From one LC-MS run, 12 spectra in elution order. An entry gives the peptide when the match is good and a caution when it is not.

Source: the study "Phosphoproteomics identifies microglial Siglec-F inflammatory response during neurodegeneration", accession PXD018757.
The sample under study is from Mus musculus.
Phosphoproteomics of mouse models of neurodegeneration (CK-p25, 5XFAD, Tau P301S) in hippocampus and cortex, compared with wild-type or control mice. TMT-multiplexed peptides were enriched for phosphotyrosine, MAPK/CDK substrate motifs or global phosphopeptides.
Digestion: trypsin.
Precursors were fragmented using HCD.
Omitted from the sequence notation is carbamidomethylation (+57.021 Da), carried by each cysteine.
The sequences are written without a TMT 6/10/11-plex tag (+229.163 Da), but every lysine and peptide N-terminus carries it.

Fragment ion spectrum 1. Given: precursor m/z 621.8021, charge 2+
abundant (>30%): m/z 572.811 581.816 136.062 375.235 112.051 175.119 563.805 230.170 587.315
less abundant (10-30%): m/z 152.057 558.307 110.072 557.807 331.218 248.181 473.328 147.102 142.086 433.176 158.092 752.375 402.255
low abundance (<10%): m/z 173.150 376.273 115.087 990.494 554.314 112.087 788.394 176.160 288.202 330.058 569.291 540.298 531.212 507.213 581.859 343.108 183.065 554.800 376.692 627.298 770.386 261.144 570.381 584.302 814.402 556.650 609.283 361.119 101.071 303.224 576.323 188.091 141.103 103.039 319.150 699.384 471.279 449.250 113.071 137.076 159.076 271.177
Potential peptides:
- TASS[+79.9663]PDSLR - 0.75
- TAS[+79.9663]SPDSLR - 0.25
Assigned peaks under the best match: 112.09 (imm R-NH3), 158.09 (y1-NH3), 175.12 (y1), 230.17 (cleaved tag), 271.18 (y2-NH3), 288.20 (y2), 303.22 (a1), 331.22 (b1), 375.24 (y3), 402.26 (b2), 471.28 (b3-H2O), 558.31 (b4-H3PO4), 572.81 (p-H3PO4^2), 587.32 (y5), 770.39 (b6-H3PO4), 814.40 (y8-H3PO4)

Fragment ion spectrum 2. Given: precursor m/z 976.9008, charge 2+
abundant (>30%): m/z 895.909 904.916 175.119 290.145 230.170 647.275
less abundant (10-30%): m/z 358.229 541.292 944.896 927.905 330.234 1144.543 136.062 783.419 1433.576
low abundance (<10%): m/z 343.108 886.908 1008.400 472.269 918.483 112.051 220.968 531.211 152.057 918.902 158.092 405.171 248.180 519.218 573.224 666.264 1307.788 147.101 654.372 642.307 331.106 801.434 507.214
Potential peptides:
- QNS[+79.9663]LEYM[+15.9949]DQNDDR - 0.85
- QNSLEY[+79.9663]M[+15.9949]DQNDDR - 0.15
Assigned peaks under the best match: 158.09 (y1-NH3), 175.12 (y1), 230.17 (cleaved tag), 290.15 (y2), 330.23 (a1), 358.23 (b1), 405.17 (y3), 472.27 (b2), 519.22 (y4), 541.29 (b3-H3PO4), 647.28 (y5), 654.37 (b4-H3PO4), 783.42 (b5-H3PO4), 927.91 (p-H3PO4^2), 944.90 (p-CH4SO^2), 1008.40 (y8-CH4SO)

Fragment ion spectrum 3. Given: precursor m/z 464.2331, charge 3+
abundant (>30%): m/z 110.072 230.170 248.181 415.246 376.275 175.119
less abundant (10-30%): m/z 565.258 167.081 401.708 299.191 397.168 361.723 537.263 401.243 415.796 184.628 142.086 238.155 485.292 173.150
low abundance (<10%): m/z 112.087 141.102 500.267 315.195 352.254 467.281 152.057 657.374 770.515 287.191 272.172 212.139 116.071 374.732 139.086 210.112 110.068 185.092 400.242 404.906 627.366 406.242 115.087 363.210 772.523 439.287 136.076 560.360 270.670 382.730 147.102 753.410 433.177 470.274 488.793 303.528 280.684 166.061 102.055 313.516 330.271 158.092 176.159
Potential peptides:
- S[+79.9663]PAVS[+79.9663]PSK - 0.99
Assigned peaks: 230.17 (cleaved tag), 272.17 (y3-NH3^2), 280.68 (y3^2), 315.20 (y4-H3PO4^2), 376.28 (y1), 397.17 (b1), 467.28 (b3-H3PO4), 537.26 (a3), 560.36 (y3), 565.26 (b3)

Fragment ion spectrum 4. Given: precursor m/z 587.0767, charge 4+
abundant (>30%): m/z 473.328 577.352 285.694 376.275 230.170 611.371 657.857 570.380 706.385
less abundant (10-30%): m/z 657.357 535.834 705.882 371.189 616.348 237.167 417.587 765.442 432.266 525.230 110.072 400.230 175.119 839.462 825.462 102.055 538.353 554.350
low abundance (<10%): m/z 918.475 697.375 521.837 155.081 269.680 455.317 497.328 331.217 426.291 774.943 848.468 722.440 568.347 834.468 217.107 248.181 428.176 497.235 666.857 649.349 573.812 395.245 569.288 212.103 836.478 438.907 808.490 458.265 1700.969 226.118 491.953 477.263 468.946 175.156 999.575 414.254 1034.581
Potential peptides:
- TTPSPKT[+79.9663]PPGSGEPPK - 0.98
Assigned peaks: 102.06 (imm E), 155.08 (int(PG)), 230.17 (cleaved tag), 237.17 (y2^2), 285.69 (y3^2), 331.22 (b1), 376.28 (y1), 414.25 (b2-H2O), 428.18 (int(PGSGE)), 432.27 (b2), 455.32 (y2-H2O), 473.33 (y2), 525.23 (int(PPGSGE)), 535.83 (b6^2), 570.38 (y3), 577.35 (b7-H3PO4^2), 616.35 (b4), 774.94 (b12-H3PO4^2), 825.46 (y6-H2O), 839.46 (b13-H3PO4^2)

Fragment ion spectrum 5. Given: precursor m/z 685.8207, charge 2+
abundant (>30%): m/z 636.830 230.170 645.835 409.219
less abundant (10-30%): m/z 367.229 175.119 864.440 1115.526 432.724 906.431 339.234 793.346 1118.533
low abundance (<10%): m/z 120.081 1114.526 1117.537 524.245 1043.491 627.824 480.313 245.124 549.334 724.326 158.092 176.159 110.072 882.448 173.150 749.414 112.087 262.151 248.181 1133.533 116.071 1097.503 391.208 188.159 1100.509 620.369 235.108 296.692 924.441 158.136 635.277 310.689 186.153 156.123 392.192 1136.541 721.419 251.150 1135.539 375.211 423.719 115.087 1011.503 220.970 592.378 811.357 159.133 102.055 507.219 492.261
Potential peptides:
- HLS[+79.9663]AEDFSR - 0.99
Assigned peaks: 102.06 (imm E), 110.07 (imm H), 112.09 (imm R-NH3), 120.08 (imm F), 158.09 (y1-NH3), 175.12 (y1), 230.17 (cleaved tag), 235.11 (int(FS)), 245.12 (y2-NH3), 262.15 (y2), 310.69 (b4-H3PO4^2), 339.23 (a1), 367.23 (b1), 375.21 (b5-H3PO4^2), 391.21 (y3-H2O), 392.19 (y3-NH3), 409.22 (y3), 432.72 (b6-H3PO4^2), 480.31 (b2), 507.22 (y4-NH3), 524.25 (y4), 549.33 (b3-H3PO4), 620.37 (b4-H3PO4), 635.28 (y5-H2O), 636.83 (p-H3PO4^2), 724.33 (y6), 749.41 (b5-H3PO4), 793.35 (y7-H3PO4), 864.44 (b6-H3PO4), 906.43 (y8-H3PO4), 1011.50 (b7-H3PO4)

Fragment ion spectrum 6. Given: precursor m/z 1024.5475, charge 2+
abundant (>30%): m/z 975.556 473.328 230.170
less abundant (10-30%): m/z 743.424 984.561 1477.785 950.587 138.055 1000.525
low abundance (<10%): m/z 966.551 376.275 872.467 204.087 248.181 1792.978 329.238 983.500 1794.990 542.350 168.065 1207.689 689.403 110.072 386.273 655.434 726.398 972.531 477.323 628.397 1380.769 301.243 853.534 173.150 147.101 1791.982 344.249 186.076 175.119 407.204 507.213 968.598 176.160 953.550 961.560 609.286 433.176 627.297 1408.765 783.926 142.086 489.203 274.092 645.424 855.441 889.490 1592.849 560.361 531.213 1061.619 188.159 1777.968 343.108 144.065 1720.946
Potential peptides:
- RLEDEQPPTLS[+79.9663]PK - 0.98
Assigned peaks: 230.17 (cleaved tag), 376.28 (y1), 386.27 (b1), 473.33 (y2), 542.35 (y3-H3PO4), 628.40 (b3), 655.43 (y4-H3PO4), 726.40 (b4-NH3), 743.42 (b4), 853.53 (y6-H3PO4), 855.44 (b5-NH3), 872.47 (b5), 950.59 (y7-H3PO4), 972.53 (a6), 975.56 (p-H3PO4^2), 983.50 (b6-NH3), 1000.53 (b6), 1207.69 (y9-H3PO4), 1380.77 (a10), 1408.77 (b10), 1477.79 (b11-H3PO4)

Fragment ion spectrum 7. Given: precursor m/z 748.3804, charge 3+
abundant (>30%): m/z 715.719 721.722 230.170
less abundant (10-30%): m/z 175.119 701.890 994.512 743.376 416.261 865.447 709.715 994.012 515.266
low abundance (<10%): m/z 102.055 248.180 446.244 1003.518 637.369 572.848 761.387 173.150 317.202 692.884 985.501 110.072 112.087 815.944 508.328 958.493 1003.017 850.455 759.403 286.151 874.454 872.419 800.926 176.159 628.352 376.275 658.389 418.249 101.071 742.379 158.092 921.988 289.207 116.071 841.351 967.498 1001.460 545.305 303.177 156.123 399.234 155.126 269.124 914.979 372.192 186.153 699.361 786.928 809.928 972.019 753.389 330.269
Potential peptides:
- SES[+79.9663]LDEEEKLELQR - 0.99
Assigned peaks: 101.07 (imm Q), 102.06 (imm E), 112.09 (imm R-NH3), 158.09 (y1-NH3), 175.12 (y1), 230.17 (cleaved tag), 286.15 (y2-NH3), 289.21 (a1), 303.18 (y2), 317.20 (b1), 399.23 (y3-NH3), 416.26 (y3), 418.25 (a2), 446.24 (b2), 508.33 (y6^2), 515.27 (b3-H3PO4), 545.31 (y4), 572.85 (y7^2), 628.35 (b4-H3PO4), 637.37 (y8^2), 658.39 (y5), 692.88 (y9-H2O^2), 701.89 (y9^2), 715.72 (p-H3PO4^3), 742.38 (p-H2O^3), 743.38 (b5-H3PO4), 759.40 (y10^2), 800.93 (b10-H3PO4^2), 815.94 (y11^2), 841.35 (b5), 850.46 (y12-H3PO4^2), 865.45 (b11-H3PO4^2), 872.42 (b6-H3PO4), 914.98 (y13-H3PO4^2), 921.99 (b12-H3PO4^2), 1001.46 (b7-H3PO4)

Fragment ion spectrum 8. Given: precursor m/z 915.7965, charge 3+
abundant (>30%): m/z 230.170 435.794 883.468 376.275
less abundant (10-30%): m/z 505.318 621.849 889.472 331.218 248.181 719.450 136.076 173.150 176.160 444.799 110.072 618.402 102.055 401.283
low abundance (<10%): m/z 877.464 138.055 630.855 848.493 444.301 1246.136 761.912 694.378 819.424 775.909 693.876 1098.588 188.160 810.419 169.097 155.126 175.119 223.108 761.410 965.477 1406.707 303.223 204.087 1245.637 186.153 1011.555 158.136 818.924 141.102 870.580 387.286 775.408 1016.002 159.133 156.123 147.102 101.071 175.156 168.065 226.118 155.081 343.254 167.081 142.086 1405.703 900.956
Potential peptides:
- TIKS[+79.9663]PCDSGYSYETIEK - 0.98
Assigned peaks: 102.06 (imm E), 136.08 (imm Y), 230.17 (cleaved tag), 303.22 (a1), 331.22 (b1), 376.28 (y1), 401.28 (b3^2), 435.79 (b4-H3PO4^2), 444.30 (b2), 505.32 (y2), 618.40 (y3), 621.85 (b7-H3PO4^2), 693.88 (b9-H3PO4^2), 694.38 (b9-H3PO4^2+i), 719.45 (y4), 775.41 (b10-H3PO4^2), 775.91 (b10-H3PO4^2+i), 818.92 (b11-H3PO4^2), 819.42 (b11-H3PO4^2+i), 848.49 (y5), 870.58 (b4-H3PO4), 1011.56 (y6), 1098.59 (y7), 1405.70 (y10), 1406.71 (y10+i)

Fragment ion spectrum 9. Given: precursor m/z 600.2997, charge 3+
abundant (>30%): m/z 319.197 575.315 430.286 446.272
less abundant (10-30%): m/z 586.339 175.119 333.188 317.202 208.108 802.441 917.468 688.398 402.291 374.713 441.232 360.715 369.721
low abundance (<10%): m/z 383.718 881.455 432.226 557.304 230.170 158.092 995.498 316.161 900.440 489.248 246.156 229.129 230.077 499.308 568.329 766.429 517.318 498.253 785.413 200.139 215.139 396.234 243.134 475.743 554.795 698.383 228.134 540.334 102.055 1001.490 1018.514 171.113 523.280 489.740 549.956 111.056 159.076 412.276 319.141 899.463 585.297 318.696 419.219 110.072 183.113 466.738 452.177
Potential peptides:
- SLSS[+79.9663]PTDNLELSAR - 0.98
Assigned peaks: 102.06 (imm E), 158.09 (y1-NH3), 159.08 (int(SA)), 175.12 (y1), 200.14 (int(NL-CO)), 215.14 (int(LE-CO)), 228.13 (int(NL)), 229.13 (y2-NH3), 230.08 (int(DN)), 230.17 (cleaved tag), 243.13 (int(LE)), 246.16 (y2), 316.16 (y3-NH3), 317.20 (b1), 333.19 (y3), 402.29 (a2), 412.28 (b2-H2O), 430.29 (b2), 446.27 (y4), 499.31 (b3-H2O), 517.32 (b3), 557.30 (y5-H2O), 575.32 (y5), 586.34 (b4-H3PO4), 688.40 (y6), 785.41 (y7-NH3), 802.44 (y7), 899.46 (b7-H3PO4), 900.44 (y8-NH3), 917.47 (y8), 1001.49 (y9-NH3), 1018.51 (y9)

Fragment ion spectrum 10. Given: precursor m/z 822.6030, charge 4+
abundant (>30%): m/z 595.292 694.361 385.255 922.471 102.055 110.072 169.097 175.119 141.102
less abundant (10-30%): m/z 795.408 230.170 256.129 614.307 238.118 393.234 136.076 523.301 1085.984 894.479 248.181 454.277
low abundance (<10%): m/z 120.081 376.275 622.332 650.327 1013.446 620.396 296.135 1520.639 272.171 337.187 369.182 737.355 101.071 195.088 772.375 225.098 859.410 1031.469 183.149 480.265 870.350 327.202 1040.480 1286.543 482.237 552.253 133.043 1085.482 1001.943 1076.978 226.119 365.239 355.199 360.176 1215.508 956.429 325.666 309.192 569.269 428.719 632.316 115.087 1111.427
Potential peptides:
- YSDVEVPASVTGHSFAS[+79.9663]DGDSGTCS[+79.9663]PLR - 0.35
- YSDVEVPAS[+79.9663]VTGHSFASDGDSGTCS[+79.9663]PLR - 0.20
- YSDVEVPASVTGHS[+79.9663]FASDGDSGTCS[+79.9663]PLR - 0.20
- YSDVEVPASVT[+79.9663]GHSFASDGDSGTCS[+79.9663]PLR - 0.10
Assigned peaks under the best match: 102.06 (imm E), 110.07 (imm H), 120.08 (imm F), 133.04 (imm C(cam)), 136.08 (imm Y), 141.10 (int(PA-CO)), 169.10 (int(PA)), 175.12 (y1), 195.09 (int(GH)), 225.10 (int(HS)), 230.17 (cleaved tag), 238.12 (int(PAS-H2O)), 256.13 (int(PAS)), 296.14 (int(TGH)), 355.20 (int(VPAS)), 365.24 (a1), 385.26 (y3), 393.23 (b1), 454.28 (y4-H3PO4), 480.27 (b2), 552.25 (y4), 595.29 (b3), 614.31 (y5-H3PO4), 694.36 (b4), 772.38 (y7-H3PO4), 859.41 (y8-H3PO4), 870.35 (y7), 894.48 (a6), 922.47 (b6), 1111.43 (y10-H2O)

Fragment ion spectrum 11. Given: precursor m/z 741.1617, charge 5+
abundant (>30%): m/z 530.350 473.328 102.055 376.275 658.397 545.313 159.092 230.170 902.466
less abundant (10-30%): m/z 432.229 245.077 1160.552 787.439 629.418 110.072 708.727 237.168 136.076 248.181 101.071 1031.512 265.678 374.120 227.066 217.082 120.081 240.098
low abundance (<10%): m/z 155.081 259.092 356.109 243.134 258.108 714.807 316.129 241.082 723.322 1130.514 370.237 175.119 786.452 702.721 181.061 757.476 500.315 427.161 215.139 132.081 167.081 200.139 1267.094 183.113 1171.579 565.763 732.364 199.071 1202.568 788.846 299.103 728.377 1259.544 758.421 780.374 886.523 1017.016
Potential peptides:
- SDLIEDEELEDTGKGS[+79.9663]EDEWEQVGPK - 0.85
- SDLIEDEELEDT[+79.9663]GKGSEDEWEQVGPK - 0.15
Assigned peaks under the best match: 101.07 (imm Q), 102.06 (imm E), 155.08 (int(GP)), 159.09 (imm W), 199.07 (int(DT-H2O)), 215.14 (int(IE-CO)), 217.08 (int(DT)), 227.07 (int(ED-H2O)), 230.17 (cleaved tag), 237.17 (y2^2), 240.10 (int(EQ-H2O)), 241.08 (int(EE-H2O)), 243.13 (int(IE)), 245.08 (int(ED)), 258.11 (int(EQ)), 259.09 (int(EE)), 265.68 (y3^2), 316.13 (int(EW)), 356.11 (int(EDE-H2O)), 374.12 (int(EDE)), 376.28 (y1), 432.23 (b2), 473.33 (y2), 530.35 (y3), 545.31 (b3), 629.42 (y4), 658.40 (b4), 757.48 (y5), 787.44 (b5), 886.52 (y6), 902.47 (b6), 1017.02 (b14^2), 1031.51 (b7), 1160.55 (b8)

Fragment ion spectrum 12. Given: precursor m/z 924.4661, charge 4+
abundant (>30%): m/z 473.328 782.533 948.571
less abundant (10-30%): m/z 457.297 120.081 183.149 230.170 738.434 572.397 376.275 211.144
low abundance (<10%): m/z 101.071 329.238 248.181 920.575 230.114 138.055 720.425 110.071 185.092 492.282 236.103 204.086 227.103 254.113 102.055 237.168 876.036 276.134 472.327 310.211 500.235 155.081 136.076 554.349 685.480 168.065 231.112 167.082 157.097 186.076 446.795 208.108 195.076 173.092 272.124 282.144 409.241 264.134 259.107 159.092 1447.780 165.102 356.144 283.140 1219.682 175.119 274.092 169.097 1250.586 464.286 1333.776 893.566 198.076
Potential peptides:
- VQPPSPLPSSIDSNS[+79.9663]S[+79.9663]PEEATQFQPIVPK - 0.25
- VQPPSPLPSSIDS[+79.9663]NSS[+79.9663]PEEATQFQPIVPK - 0.25
- VQPPSPLPSSIDSNSS[+79.9663]PEEAT[+79.9663]QFQPIVPK - 0.15
- VQPPSPLPSSIDS[+79.9663]NS[+79.9663]SPEEATQFQPIVPK - 0.05
Assigned peaks under the best match: 101.07 (imm Q), 102.06 (imm E), 120.08 (imm F), 155.08 (int(AT-H2O)), 157.10 (int(PS-CO)), 167.08 (int(PS-H2O)), 173.09 (int(AT)), 183.15 (int(PL-CO)), 185.09 (int(PS)), 211.14 (int(PL)), 227.10 (int(PE)), 230.11 (int(TQ)), 230.17 (cleaved tag), 237.17 (y2^2), 254.11 (int(PSS-H2O)), 264.13 (int(PPS-H2O)), 272.12 (int(PSS)), 276.13 (int(QF)), 282.14 (int(PPS)), 310.21 (int(PIV)), 329.24 (b1), 356.14 (int(PEE)), 376.28 (y1), 457.30 (b2), 473.33 (y2), 492.28 (int(PPSPL)), 500.24 (int(PSSID)), 554.35 (b3), 572.40 (y3), 685.48 (y4), 720.43 (b5-H2O), 738.43 (b5), 782.53 (y5), 893.57 (y6-NH3), 920.58 (a7), 948.57 (b7), 1219.68 (b10)